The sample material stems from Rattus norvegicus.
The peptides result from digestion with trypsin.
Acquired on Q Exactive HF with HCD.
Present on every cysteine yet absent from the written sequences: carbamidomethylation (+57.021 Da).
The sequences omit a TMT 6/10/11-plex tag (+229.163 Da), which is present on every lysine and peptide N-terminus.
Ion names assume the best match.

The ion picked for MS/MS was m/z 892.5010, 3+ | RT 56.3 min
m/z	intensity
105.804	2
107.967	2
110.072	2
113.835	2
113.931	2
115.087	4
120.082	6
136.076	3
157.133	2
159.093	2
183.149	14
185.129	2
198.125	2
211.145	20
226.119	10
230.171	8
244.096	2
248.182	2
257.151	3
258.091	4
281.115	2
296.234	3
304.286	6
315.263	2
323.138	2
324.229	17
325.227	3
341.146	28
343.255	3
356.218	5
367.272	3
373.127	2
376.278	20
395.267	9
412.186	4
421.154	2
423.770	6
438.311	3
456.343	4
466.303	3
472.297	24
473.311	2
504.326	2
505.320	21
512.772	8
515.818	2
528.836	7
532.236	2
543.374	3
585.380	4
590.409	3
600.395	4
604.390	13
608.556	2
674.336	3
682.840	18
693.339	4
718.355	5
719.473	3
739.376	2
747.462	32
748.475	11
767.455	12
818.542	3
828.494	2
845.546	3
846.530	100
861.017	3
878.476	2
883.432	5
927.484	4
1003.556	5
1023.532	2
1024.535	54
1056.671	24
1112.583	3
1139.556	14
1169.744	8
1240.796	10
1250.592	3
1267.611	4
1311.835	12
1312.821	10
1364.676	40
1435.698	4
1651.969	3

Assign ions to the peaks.
y1 +K at 376.278, y2 +E at 505.320, y3 +V at 604.390, y4 +Y at 767.455, y5 +C at 927.484, y6 +P at 1024.535, y6^2 at 512.772, y7 +D at 1139.556, y8 +Q at 1267.611, y9 +P at 1364.676, y9^2 at 682.840, y10 +A at 1435.698, y10^2 at 718.355, b1 +L at 343.255, b2 +L at 456.343, b3 +S at 543.374, b4 +G at 600.395, b5 +F at 747.462, b6 +V at 846.530, b8 +PL at 1056.671, b9 +L at 1169.744, b10 +A at 1240.796, b11 +A at 1311.835, b14 +PQD at 1651.969, y8-NH3 at 1250.592, y9-NH3^2 at 674.336, a1 at 315.263, a6 at 818.542, internal LA-CO at 157.133, internal PL-CO at 183.149, internal LA at 185.129, internal PQ-CO at 198.125, internal PL at 211.145, internal PQ at 226.119, internal QD at 244.096, internal PC at 258.091, internal PLL at 324.229, internal PQD at 341.146, internal PLLA at 395.267, internal APQD at 412.186, internal PCY at 421.154, internal PLLAA at 466.303, Imm-F at 120.082, Imm-Y at 136.076, cleaved tag at 230.171

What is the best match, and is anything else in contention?
1. LLSGFVPLLAAPQDPCYVEK [secure]

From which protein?
Telomerase-binding protein EST1A (Smg6, A6HGP2), residues 1149 to 1168.

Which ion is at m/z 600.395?
Assignment for m/z 600.395: b4, i.e. the first 4 residues (LLSG), charge 1+.